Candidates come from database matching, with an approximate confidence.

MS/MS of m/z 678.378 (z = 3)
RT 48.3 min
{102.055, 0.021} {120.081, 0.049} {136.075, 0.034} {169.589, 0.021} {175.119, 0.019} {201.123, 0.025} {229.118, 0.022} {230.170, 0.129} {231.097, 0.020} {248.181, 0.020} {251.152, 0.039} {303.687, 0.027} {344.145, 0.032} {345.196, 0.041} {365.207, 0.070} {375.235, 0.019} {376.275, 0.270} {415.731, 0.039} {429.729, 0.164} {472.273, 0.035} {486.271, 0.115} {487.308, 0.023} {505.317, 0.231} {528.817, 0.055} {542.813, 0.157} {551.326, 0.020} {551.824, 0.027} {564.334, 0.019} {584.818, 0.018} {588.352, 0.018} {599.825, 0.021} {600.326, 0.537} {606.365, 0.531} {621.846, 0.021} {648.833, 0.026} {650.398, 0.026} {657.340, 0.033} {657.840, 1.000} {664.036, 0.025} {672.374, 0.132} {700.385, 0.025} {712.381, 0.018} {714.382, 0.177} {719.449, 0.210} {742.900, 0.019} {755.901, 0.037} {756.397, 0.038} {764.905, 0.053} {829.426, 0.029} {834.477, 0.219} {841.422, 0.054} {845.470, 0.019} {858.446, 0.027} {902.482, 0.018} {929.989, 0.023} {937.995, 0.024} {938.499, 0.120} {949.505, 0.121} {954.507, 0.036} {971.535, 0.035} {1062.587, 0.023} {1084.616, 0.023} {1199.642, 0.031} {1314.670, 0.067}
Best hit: [+229.1629]-DRVEELLN[+0.9840]DITEK[+229.1629], 0.99
Modified residues: a TMT 6/10/11-plex tag on the N-terminus, deamidation on N8 and a TMT 6/10/11-plex tag on K13; Formula: C82[13C]8H151N19[15N]2O31; Monoisotopic mass: 2032.1094 Da; Share of listed intensity explained: 87%; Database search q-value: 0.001; Protein: Polyhydroxyalkanoate synthesis regulator phasin (DQK91_20565, A0A6P1ZA79); Residues: 19-31; Neutral mass: 2032.112 Da; Residues the ladder does not order: V3-E4
Peak annotations:
b9²⁺ 657.84
b8²⁺ 600.33
y3 606.37
y1 376.28
y2 505.32
y5 834.48
y4 719.45
b10²⁺ 714.38
b5²⁺ 429.73
b7²⁺ 542.81
parent-H2O³⁺ 672.37
tag ion 230.17
y6 949.51
b6²⁺ 486.27
b4²⁺ 365.21
b9 1314.67
b5-NH3 841.42
b11²⁺ 764.91
b1 345.20
b2²⁺ 251.15
b11-NH3²⁺ 756.40
b11-H2O²⁺ 755.90
b6-NH3 954.51
b6 971.54
int LN[+0.9840]D 344.15
b8 1199.64
b12²⁺ 829.43
y3²⁺ 303.69
b5 858.45
b9-H2O²⁺ 648.83
int VE-CO 201.12
b7 1084.62
y2-H2O 487.31
y7 1062.59
int VE 229.12
immonium E 102.06
int TE 231.10
b4-NH3 712.38
y3-H2O 588.35

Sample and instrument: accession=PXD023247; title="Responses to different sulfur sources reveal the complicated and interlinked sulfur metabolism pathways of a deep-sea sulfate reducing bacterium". Source species: Oceanidesulfovibrio marinus. Enzyme: trypsin. The measurements used Q Exactive Plus as the mass spectrometer and HCD for fragmentation.